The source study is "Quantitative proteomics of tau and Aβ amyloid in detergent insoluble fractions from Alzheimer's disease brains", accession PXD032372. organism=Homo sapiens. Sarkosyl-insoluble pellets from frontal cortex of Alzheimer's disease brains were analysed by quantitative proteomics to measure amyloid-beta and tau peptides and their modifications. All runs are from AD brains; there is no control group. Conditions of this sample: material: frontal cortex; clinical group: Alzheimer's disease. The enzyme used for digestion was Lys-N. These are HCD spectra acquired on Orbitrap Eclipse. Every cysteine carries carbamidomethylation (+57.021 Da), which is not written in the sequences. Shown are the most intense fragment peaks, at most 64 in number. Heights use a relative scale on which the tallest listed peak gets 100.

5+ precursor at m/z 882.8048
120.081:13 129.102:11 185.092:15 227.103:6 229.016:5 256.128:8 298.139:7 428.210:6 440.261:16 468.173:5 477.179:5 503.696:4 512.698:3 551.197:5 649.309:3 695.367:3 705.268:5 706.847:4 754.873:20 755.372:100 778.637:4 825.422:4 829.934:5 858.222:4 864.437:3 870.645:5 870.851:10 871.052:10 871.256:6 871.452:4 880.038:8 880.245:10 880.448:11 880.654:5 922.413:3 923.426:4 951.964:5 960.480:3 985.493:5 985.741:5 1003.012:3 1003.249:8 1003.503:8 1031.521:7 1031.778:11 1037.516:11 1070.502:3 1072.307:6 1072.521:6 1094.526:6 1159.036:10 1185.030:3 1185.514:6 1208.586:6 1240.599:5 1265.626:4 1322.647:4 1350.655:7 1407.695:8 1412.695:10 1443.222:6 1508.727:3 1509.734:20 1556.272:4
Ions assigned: 649.309 [y5], 951.964 [y14++], 1094.526 [y17++ +GLD], 1159.036 [y18++ +E], 1208.586 [y19++ +V], 1350.655 [y22++ +GNL], 1037.516 [y26+++], 551.197 [b4], 705.268 [b6 +PG], 477.179 [b8++ +M[Oxidation]T], 512.698 [b9++ +A], 468.173 [b8-H2O++], 503.696 [b9-H2O++], 120.081 [imm. F]
Assignment: KM[Oxidation]CDPGM[Oxidation]TAFEPEALGNLVEGLDFHRFYFENLWSRNS
Assignment confidence: 0.90
Elemental formula: C196H285N51O60S3
Calculated mass: 4408.9980 Da
Mass error: -2.4 ppm
Matched intensity: 17%
Bonds covered: 11 of 36
Taxon: Homo sapiens